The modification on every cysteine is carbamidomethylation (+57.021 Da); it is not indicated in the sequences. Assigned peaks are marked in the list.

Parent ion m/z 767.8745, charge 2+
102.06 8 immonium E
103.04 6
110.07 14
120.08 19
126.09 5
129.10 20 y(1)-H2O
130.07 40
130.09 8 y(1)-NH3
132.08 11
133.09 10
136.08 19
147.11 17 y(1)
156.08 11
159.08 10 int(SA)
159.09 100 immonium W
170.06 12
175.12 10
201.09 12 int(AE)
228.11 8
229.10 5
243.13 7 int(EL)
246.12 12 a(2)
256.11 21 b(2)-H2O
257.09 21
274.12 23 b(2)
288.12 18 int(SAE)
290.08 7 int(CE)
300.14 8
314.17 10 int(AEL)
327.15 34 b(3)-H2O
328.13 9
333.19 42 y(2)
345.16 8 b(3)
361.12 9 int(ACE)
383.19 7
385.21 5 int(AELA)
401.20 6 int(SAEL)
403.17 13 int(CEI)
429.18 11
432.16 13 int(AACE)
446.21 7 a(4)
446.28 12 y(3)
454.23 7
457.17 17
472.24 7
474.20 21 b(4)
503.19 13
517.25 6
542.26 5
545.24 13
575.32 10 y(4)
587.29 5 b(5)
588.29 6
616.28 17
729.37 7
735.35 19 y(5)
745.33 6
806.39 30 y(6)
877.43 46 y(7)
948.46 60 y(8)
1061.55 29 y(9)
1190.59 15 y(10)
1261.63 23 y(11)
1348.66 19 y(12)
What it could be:
* WSAELAAACEIWK, confident, 99%
Modifications: only the fixed ones
Formula: C70H103N17O20S
Matched intensity: 68%
Cleavages seen: 12 of 12
Measured neutral mass: 1533.734 Da

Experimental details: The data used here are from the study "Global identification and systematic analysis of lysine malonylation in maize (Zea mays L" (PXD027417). The sample was taken from Zea mays. Qualitative survey of lysine malonylation in maize young leaves. Leaf protein pooled from three plants was digested, fractionated and enriched with an anti-malonyllysine antibody, then analysed by LC-MS/MS to map malonylation sites; there is no comparison between conditions. Urea extraction of leaf protein, TCA precipitation, trypsin digestion, high-pH reversed-phase fractionation, anti-malonyllysine antibody enrichment; EASY-nLC 1000 nanoLC with Q Exactive Plus, data-dependent MS/MS. Digestion of the proteins employed trypsin. Instrument: Q Exactive Plus; fragmentation: HCD.